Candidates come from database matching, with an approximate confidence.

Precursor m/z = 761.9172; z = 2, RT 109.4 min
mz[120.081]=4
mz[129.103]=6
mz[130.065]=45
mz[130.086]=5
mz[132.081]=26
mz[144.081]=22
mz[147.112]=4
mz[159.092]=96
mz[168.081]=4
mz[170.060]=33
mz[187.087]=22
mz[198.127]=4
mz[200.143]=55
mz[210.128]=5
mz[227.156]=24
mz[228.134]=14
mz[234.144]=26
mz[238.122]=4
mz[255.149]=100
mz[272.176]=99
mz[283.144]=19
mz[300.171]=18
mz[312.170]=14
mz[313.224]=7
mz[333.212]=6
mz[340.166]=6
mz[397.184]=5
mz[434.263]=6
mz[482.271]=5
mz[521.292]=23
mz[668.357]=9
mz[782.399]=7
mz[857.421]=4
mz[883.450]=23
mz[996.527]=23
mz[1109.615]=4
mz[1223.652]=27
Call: WLGGLLTNFSTVSK
How sure: secure
Next best: n/a
Modified residues: none
Calculated mass: 1521.8191 Da
Precursor mass error: +0.5 ppm
Bond coverage: 11 of 13
Measured neutral mass: 1521.820 Da
Residues whose order the peaks leave open: W1-L2
Interpreted peaks: Imm-F at 120.081; y(1)-H2O at 129.103; y(1)-NH3 at 130.086; y(1) at 147.112; Imm-W at 159.092; int LGG at 228.134; y(2) at 234.144; a(2) at 272.176; b(2) at 300.171; y(3) at 333.212; y(4) at 434.263; y(5) at 521.292; y(6) at 668.357; y(7) at 782.399; y(8) at 883.450; y(9) at 996.527; y(10) at 1109.615; y(12) at 1223.652

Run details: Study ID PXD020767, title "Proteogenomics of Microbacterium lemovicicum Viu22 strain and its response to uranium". The sample was taken from Microbacterium sp. LEw-1055. Experimental condition: strain: Viu22. Proteins were cut into peptides with trypsin. Acquisition was done on Q Exactive HF.